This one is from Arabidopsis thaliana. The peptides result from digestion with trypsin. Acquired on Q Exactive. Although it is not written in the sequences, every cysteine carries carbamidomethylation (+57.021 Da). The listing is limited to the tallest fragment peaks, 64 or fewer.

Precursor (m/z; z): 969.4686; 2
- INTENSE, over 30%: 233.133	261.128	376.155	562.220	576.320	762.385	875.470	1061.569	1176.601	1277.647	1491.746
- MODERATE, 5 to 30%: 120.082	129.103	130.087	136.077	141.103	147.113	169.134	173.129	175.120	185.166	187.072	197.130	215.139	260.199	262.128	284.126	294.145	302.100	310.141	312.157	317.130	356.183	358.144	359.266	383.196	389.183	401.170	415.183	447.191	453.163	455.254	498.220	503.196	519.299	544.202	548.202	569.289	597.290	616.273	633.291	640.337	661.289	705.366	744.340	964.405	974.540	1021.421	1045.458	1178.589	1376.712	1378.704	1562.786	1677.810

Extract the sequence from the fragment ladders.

The uncharged mass of the precursor at m/z 969.4686 (2+) is 1936.923 Da.

The y ladder begins at 19.018 (water plus a proton) and is read from the C-terminus:
y1 147.113: +128.095 = K
y2 260.199: +113.086 = L/I
y3 359.266: +99.067 = V
y4 519.299: +160.033 = C(+57.02)
y5 576.320: +57.021 = G
y6 705.366: +129.046 = E
y7 762.385: +57.019 = G
y8 875.470: +113.085 = L/I
y9 974.540: +99.070 = V
y10 1061.569: +87.029 = S
y11 1176.601: +115.032 = D
y12 1277.647: +101.046 = T
y13 1376.712: +99.065 = V
y14 1491.746: +115.034 = D
y15 1562.786: +71.040 = A
y16 1677.810: +115.024 = D
Step from the last y ion to MH+: 260.12 = a gap that could be L/I + M(+15.99), or P + Y

b ladder from the N-terminus, baseline proton = 1.007:
b2 261.128: +260.121 = a gap that could be L/I + M(+15.99), or P + Y
b3 376.155: +115.027 = D
b4 447.191: +71.036 = A
b5 562.220: +115.029 = D
b6 661.289: +99.069 = V
b(n) 964.405: +303.116 = a stretch that the mass alone does not identify

Reading, N- to C-terminus: (260.121 Da)DADVTDSVLGEGCVLK (unresolved stretches are given as masses). Mass does not tell L from I, so L stands for either.

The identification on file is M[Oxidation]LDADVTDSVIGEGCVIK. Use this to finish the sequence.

M[Oxidation]L weighs 260.119, for the gap of 260.121.
Total: 1936.912 Da calculated, 1936.923 Da from the precursor.

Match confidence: 99%
Fragment assignments:
| m/z | ion |
|---|---|
| 1277.65 | y12+ |
| 762.39 | y7+ |
| 233.13 | a2+ |
| 875.47 | y8+ |
| 261.13 | b2+ |
| 376.16 | b3+ |
| 562.22 | b5+ |
| 576.32 | y5+ |
| 1061.57 | y10+ |
| 1176.60 | y11+ |
| 1491.75 | y14+ |
| 1376.71 | y13+ |
| 1677.81 | y16+ |
| 1562.79 | y15+ |
| 447.19 | b4+ |
| 974.54 | y9+ |
| 661.29 | b6+ |
| 147.11 | y1+ |
| 197.13 | b2-CH4SO+ |
| 597.29 | b6-CH4SO+ |
| 129.10 | y1-H2O+ |
| 705.37 | y6+ |
| 312.16 | b3-CH4SO+ |
| 358.14 | b3-H2O+ |
| 498.22 | b5-CH4SO+ |
| 383.20 | b4-CH4SO+ |
| 260.20 | y2+ |
| 130.09 | y1-NH3+ |
| 519.30 | y4+ |
| 633.29 | a6+ |
| 302.10 | internal DAD |
| 317.13 | internal GCV |
| 415.18 | internal LDAD |
| 187.07 | internal DA |
| 964.41 | b9+ |
| 359.27 | y3+ |
| 401.17 | internal DADV |
| 1045.46 | b10-H2O+ |